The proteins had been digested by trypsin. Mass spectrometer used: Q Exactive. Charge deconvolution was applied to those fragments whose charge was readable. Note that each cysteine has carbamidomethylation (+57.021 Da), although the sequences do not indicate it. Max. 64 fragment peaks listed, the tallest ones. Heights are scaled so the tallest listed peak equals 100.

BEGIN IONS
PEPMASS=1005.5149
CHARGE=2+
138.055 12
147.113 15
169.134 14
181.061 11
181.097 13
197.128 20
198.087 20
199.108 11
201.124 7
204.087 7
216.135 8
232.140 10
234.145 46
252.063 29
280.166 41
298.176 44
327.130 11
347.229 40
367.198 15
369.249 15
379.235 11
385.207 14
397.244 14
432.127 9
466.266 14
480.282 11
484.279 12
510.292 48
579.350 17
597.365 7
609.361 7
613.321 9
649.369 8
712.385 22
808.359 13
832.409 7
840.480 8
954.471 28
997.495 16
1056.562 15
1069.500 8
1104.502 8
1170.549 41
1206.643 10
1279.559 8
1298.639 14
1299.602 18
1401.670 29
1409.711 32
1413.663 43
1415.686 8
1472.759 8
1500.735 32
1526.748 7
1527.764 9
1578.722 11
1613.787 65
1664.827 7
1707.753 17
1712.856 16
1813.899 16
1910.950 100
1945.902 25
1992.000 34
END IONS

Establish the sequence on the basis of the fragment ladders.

Since the precursor at m/z 1005.5149 has charge 2+, its neutral mass is 2009.015 Da.

y ions read from the C-terminal end; the starting point is water plus a proton (19.018):
y1 147.113: +128.095 = K
y2 234.145: +87.032 = S
y3 347.229: +113.084 = L/I
y4 510.292: +163.063 = Y
y5 609.361: +99.069 = V
y(n) 954.471: +345.110 = a stretch that the mass alone does not identify
y(n) 1069.500: +115.029 = D
y(n) 1170.549: +101.049 = T
y(n) 1298.639: +128.090 = K
y(n) 1413.663: +115.024 = D
y(n) 1526.748: +113.085 = L/I
y(n) 1613.787: +87.039 = S
y(n) 1712.856: +99.069 = V
y(n) 1813.899: +101.043 = T
y(n) 1910.950: +97.051 = P
How far from the last y ion to MH+? 99.07 = V

Stepping through the b ions from the N-terminus, beginning from a proton (1.007):
b2 197.128: +196.121 = maybe P + V; order not shown
b3 298.176: +101.048 = T
b4 397.244: +99.068 = V
b5 484.279: +87.035 = S
b6 597.365: +113.086 = L/I
b7 712.385: +115.020 = D
b8 840.480: +128.095 = K
b10 1056.562: +216.082 = maybe D + T, or E + S; order not shown
b(n) 1401.670: +345.108 = a stretch that the mass alone does not identify
b(n) 1500.735: +99.065 = V

Combined: VPTVSLDKTD[345.108]VYLSK. These steps give only the mass of each gap. L is written for L/I.

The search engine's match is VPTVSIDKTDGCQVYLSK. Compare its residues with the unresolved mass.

GC[+57.0215]Q weighs 345.111, for the gap of 345.108.
Its calculated mass is 2009.014 Da, and the precursor gives 2009.015.

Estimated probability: 99%
Assigned peaks:
y1 147.11
a2 169.13
internal PT-18 181.10
b2 197.13
internal PT 199.11
internal TV 201.12
y2-18 216.14
y2 234.15
b3-18 280.17
b3 298.18
y3 347.23
a4 369.25
b4-18 379.24
internal PTVS 385.21
b4 397.24
b5-18 466.27
b5 484.28
y4 510.29
b6-18 579.35
b6 597.37
y5 609.36
internal PTVSID 613.32
b7 712.39
b15(2+) 832.41
b8 840.48
y8 954.47
b10 1056.56
y9 1069.50
y10 1170.55
y11 1298.64
b13 1401.67
y12 1413.66
b14 1500.74
y13 1526.75
y13 M+1 1527.76
y14 1613.79
y15 1712.86
y16 1813.90
y17 1910.95